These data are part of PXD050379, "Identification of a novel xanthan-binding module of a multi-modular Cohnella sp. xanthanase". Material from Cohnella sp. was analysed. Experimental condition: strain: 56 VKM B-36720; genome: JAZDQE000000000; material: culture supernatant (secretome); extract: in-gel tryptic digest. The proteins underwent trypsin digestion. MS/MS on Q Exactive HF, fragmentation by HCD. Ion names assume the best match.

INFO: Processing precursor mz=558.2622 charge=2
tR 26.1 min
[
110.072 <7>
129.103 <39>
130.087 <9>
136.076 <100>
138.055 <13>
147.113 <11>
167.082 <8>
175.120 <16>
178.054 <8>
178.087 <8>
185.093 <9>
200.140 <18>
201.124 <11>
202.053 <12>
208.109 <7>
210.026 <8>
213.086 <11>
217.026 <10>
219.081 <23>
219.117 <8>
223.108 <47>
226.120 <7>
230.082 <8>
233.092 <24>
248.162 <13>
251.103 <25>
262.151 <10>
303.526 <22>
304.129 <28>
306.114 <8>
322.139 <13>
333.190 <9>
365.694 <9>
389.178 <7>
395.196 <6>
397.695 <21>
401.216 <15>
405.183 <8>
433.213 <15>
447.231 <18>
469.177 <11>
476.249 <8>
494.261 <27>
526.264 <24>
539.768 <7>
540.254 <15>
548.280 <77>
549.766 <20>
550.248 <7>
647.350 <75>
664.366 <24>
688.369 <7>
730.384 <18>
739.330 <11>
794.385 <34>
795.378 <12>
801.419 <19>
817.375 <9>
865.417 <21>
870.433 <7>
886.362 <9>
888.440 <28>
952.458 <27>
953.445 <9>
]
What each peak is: y1 = 175.120, y2 = 262.151, y3 = 333.190, y4 = 447.231, y5 = 548.280, y6 = 647.350, y7 = 794.385, y7(2+) = 397.695, y8 = 865.417, y8(2+) = 433.213, y9 = 952.458, b2 = 251.103, b3 = 322.139, b4 = 469.177, y7-CH4SO = 730.384, y7-CH4SO(2+) = 365.694, y7-NH3(2+) = 389.178, y8-CH4SO = 801.419, y8-CH4SO(2+) = 401.216, b2-H2O = 233.092, b3-H2O = 304.129, a2 = 223.108, parent-CH4SO(2+) = 526.264, internal VT = 201.124, internal AM(+15.99) = 219.081, internal SAM(+15.99) = 306.114, internal SAM(+15.99)V = 405.183, immonium Y = 136.076
Ranked matches:
* YSAM(+15.99)VTNASR: 0.99
Calculated mass: 1114.5077 Da
Error: +1.9 ppm
Matched intensity: 62%
Neutral mass: 1114.510 Da